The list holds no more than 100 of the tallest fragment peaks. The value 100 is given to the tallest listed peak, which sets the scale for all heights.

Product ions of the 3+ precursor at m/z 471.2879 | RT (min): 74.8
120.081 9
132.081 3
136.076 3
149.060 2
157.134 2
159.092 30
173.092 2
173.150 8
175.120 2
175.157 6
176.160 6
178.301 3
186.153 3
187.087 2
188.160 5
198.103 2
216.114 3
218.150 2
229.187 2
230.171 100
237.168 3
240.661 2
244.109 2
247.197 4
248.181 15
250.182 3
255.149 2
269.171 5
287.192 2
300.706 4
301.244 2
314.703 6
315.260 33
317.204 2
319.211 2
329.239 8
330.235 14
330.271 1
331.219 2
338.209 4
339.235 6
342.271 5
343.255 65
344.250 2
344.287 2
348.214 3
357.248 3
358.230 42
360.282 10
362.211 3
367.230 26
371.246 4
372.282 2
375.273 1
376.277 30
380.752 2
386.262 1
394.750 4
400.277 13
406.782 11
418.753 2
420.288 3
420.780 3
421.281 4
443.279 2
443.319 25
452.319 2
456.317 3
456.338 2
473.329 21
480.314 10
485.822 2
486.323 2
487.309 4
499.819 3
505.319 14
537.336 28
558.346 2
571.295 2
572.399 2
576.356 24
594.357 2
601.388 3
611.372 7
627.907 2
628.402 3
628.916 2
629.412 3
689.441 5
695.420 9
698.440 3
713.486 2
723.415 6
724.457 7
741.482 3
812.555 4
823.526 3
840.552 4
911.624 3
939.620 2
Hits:
1. [+229.1629]-HLGWLAEK[+229.1629] (prob. 99%)
PTMs: a TMT 6/10/11-plex tag on the N-terminus and a TMT 6/10/11-plex tag on K8 | Molecular formula: C61[13C]8H108N14[15N]2O15 | Cleavages seen: 7 of 7 | Stretches of unproven order: none
Fragment matches: y1 +K[+229.1629] (376.277), y2 +E (505.319), y3 +A (576.356), y4 +L (689.441), b1 +[+229.1629]-H (367.230), b2 +L (480.314), b2(2+) (240.661), b3 +G (537.336), b3(2+) (269.171), b4 +W (723.415), b4(2+) (362.211), b5(2+) +L (418.753), y2-H2O (487.309), y3-H2O (558.346), a1 (339.235), a2 (452.319), a4 (695.420), imm W (159.092), tag ion (230.171)
Probably mixed in: [+229.1629]-LRELVVPK[+229.1629], 3+, precursor 471.32. Ions: y2 (473.329), y3 (572.399), b3 (628.402), b4 (741.482), b5 (840.552), b6 (939.620)

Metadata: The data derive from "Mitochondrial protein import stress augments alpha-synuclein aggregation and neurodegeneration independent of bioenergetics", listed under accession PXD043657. The biological source of the sample is Mus musculus. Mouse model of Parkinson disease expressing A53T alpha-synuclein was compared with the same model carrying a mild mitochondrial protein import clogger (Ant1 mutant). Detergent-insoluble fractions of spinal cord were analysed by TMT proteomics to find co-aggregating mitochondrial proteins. Sample conditions: material: spinal cord, Triton X-100 insoluble fraction; extract: 0.5% Triton X-100 insoluble fraction. The proteins had been digested by trypsin. Measured on Orbitrap Fusion Lumos.